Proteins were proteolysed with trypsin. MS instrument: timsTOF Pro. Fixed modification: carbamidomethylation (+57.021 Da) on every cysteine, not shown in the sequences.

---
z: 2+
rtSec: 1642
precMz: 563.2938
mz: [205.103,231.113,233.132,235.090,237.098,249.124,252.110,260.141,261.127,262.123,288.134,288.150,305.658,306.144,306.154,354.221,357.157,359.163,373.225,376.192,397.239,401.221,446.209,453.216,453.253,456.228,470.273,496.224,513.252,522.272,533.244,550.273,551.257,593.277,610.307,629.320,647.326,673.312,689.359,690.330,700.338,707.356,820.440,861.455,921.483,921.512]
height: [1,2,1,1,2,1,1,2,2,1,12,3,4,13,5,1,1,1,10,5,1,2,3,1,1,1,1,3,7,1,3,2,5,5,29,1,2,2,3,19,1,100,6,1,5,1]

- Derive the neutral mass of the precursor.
  Result 1124.573 Da; calc: (m/z − 1.00728) × 2.

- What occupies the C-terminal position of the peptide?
  Arginine (R).

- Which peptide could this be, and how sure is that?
  GFTLPPHNSR (high)

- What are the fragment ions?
  y6 at 707.356, y5 at 610.307, y6-NH3 at 690.330, b3 at 306.144, b3-H2O at 288.134, y4 at 513.252, y7 at 820.440, y5-NH3 at 593.277, y8 at 921.483, y3 at 376.192, y5^2+ at 305.658, y4-NH3 at 496.224, internal-PPHNS at 533.244, internal-FT-H2O at 231.113, b4-H2O at 401.221, internal-FT at 249.124, internal-HN at 252.110, y3-NH3 at 359.163

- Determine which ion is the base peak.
  m/z 707.356: y6, the last 6 residues (PPHNSR), charge 1+.